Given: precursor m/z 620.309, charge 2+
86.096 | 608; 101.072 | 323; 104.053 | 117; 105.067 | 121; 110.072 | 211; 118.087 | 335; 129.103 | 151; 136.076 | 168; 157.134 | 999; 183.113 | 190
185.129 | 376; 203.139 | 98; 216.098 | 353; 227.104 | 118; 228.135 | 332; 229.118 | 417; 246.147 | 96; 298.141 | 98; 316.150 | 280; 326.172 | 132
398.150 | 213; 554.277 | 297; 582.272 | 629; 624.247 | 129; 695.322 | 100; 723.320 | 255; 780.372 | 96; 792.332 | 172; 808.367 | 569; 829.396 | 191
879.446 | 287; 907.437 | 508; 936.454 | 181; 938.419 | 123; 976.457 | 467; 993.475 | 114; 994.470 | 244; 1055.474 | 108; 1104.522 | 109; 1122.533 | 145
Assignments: y1 = 118.087, y2 = 246.147, b2 = 185.129, b5 = 582.272, b7 = 808.367, b8 = 907.437, b9 = 994.470, b10 = 1122.533, y2-H2O = 228.135, y2-NH3 = 229.118, y3-NH3 = 316.150, b9-H2O = 976.457, b10-H2O = 1104.522, a2 = 157.134, a5 = 554.277, a7 = 780.372, a8 = 879.446, internal SQ = 216.098, internal PE = 227.104, internal PEV = 326.172, internal MEH = 398.150, imm(L/I) = 86.096, imm(Q) = 101.072, imm(M) = 104.053, imm(H) = 110.072
Possible peptides:
#1 ALMEHPEVSQV, 0.99
Share of listed intensity explained: 79%
Cleavages seen: 6 of 10
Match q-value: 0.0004
Protein: Bestrophin-1 (BEST1, O76090)
Residues: 522-532
Protein's organism: Homo sapiens

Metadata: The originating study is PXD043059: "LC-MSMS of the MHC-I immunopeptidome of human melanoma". The specimen is from Homo sapiens. Experimental condition: extract: MHC class I immunoprecipitated peptides. Protease: none. Recorded on orbitrap.